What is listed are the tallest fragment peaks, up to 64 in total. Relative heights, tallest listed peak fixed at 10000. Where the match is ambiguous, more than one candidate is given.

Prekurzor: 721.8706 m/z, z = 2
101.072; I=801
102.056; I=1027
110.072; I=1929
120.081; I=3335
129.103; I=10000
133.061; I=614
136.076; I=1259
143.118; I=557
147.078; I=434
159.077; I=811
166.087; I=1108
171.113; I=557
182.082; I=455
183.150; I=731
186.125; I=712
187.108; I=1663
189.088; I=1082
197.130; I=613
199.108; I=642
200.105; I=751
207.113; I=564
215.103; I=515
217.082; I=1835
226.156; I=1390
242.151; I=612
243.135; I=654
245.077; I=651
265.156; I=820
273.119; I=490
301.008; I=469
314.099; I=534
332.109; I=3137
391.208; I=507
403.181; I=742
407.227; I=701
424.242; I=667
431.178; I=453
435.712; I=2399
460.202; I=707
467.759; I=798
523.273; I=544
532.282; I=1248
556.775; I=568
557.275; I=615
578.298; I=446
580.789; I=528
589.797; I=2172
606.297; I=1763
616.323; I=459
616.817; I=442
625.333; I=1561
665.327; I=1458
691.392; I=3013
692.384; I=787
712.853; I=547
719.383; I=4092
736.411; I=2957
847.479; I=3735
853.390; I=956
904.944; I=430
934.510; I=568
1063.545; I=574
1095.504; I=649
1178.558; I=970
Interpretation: FSRTNIKSEDVF
Confidence: 99%
PTMs: none; Theoretical neutral mass: 1441.7201 Da; Error: +4.5 ppm; Intensity explained: 42%; Source protein: Outer membrane protein assembly factor BamE domain-containing protein (NITMOv2_0246, A0A0K2G6X8); Protein positions: 83-94; Taxon: Nitrospira moscoviensis; Measured neutral mass: 1441.727 Da; Residues whose order the peaks leave open: F1-R3, T4-N5
Peak labels: immonium E (102.056); immonium F (120.081); y1 (166.087); a2 (207.113); y2 (265.156); internal SED-H2O (314.099); internal SED (332.109); b3 (391.208); b7^2 (424.242); internal SEDV (431.178); internal KSED (460.202); b8^2 (467.759); b9-H2O^2 (523.273); b9^2 (532.282); b10-H2O^2 (580.789); b10^2 (589.797); b5 (606.297); a6 (691.392); precursor-H2O^2 (712.853); b6 (719.383); b7 (847.479); b8 (934.510); b9 (1063.545); b10 (1178.558)

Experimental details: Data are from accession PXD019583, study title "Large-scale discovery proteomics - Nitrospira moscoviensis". Species: Nitrospira moscoviensis. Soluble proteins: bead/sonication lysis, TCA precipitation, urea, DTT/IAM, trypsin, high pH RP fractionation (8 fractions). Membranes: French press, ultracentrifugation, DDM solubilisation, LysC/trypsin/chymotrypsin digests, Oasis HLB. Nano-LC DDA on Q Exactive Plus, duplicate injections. Sample conditions: strain: M-1; genome: NZ_CP011801.1; material: cells; medium: NOB mineral salts medium with nitrite; setting: membrane bioreactor, steady state; extract: membrane protein fraction (DDM solubilised). Peptides were produced with chymotrypsin as the protease.